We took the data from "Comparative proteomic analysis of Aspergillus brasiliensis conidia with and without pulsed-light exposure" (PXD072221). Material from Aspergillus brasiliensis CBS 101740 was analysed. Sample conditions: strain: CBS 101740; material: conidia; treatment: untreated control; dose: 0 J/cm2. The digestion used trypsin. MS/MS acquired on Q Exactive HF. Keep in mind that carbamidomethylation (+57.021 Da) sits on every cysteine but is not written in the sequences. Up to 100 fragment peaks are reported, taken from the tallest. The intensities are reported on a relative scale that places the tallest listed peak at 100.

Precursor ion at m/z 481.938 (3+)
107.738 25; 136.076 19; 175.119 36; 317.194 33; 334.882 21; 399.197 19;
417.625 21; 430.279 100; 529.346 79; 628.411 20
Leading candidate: VAECTLAAVVLAAR
Estimated confidence: 90%
Formula: C62H110N18O19S
Theoretical neutral mass: 1442.7915 Da
Bonds covered: 5 of 13
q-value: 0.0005
Protein: Galactokinase (ASPBRDRAFT_125845, A0A1L9UJQ8)
Organism: Aspergillus brasiliensis
Neutral mass: 1442.792 Da
Order not shown by the fragments: V1-A8
What each peak is: 175.119 y1, 317.194 y3, 430.279 y4, 529.346 y5, 628.411 y6